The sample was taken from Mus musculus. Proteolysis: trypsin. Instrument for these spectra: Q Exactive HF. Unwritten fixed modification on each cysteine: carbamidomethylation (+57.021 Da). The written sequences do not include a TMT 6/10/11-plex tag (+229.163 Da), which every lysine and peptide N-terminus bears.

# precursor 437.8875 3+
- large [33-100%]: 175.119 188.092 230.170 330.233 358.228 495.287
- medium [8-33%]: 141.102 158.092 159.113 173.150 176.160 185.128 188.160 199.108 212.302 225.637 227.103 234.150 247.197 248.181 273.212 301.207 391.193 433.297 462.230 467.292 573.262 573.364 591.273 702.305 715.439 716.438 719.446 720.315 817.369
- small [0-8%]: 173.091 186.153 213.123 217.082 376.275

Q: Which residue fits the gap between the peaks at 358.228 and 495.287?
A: The residue matching the gap of 137.059 is histidine (H), residue mass 137.059.

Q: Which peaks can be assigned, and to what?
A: 158.09 [y1-NH3], 175.12 [y1], 199.11 [internal PE-CO], 217.08 [internal SE], 227.10 [internal PE], 230.17 [tag ion], 330.23 [a1], 358.23 [b1], 391.19 [y3], 462.23 [y4], 467.29 [a2], 495.29 [b2], 573.26 [y5-H2O], 591.27 [y5], 702.31 [y6-H2O], 720.32 [y6], 817.37 [y7]

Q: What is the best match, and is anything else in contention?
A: QHPEEASER (99%)